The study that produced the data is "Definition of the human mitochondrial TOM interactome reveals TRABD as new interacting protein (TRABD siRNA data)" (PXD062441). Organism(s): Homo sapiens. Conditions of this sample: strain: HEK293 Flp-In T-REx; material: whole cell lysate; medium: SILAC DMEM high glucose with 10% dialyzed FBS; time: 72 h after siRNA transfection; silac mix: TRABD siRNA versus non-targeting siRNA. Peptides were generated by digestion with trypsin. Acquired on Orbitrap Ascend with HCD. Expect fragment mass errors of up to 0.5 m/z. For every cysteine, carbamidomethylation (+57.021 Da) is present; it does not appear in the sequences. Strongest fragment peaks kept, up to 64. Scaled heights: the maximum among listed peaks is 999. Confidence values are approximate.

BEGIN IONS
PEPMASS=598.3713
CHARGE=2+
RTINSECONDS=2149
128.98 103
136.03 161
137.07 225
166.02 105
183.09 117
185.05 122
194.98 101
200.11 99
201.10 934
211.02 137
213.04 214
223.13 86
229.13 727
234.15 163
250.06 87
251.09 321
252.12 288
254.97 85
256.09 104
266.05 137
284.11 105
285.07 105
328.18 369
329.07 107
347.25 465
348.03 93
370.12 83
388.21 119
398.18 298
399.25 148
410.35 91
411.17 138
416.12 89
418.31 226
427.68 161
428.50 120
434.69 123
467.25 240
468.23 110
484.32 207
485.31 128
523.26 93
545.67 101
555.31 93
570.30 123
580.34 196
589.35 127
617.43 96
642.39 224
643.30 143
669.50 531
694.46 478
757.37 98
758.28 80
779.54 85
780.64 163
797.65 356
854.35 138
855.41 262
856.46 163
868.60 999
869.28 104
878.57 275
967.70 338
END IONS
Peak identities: a(2) at 201.10, b(2) at 229.13, b(3) at 328.18, y(3) at 388.21, y(9)^2+ or y(4)-17 at 484.32, b(6)-18 at 580.34, p-18^2+ at 589.35, y(6) at 669.50, y(7) at 797.65, y(8) at 868.60, y(9) at 967.70
Rank 1: DLVAQAPLK[+8.0142]PK[+8.0142]
Certainty: 0.98
Modified residues: a heavy SILAC label on K9 and a heavy SILAC label on K11; Calculated mass: 1194.7307 Da; Intensity explained: 37%; Cleavages seen: 5 of 10; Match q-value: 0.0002